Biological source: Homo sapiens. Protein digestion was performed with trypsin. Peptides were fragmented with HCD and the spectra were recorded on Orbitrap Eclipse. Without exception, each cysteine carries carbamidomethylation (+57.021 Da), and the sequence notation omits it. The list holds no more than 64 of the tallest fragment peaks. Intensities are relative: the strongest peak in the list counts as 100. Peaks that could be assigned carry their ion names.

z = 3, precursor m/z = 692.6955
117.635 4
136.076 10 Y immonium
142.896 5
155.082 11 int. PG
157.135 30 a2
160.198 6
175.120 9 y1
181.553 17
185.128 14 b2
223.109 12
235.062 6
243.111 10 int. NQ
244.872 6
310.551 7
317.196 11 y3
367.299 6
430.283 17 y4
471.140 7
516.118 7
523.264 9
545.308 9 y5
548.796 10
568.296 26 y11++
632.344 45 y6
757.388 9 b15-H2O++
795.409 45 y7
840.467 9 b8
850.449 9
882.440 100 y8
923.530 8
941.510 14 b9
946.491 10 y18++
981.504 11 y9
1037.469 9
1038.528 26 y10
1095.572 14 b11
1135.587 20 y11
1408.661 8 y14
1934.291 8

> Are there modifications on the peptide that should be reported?
No modification to report.

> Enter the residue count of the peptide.
Its length is 20 residues.

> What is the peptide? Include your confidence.
AINQKLGDTPGVSYSDIAAR (prob. 99%)

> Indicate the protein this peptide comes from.
Vacuolar protein sorting-associated protein 16 homolog (VPS16, Q9H269), residues 506 to 525.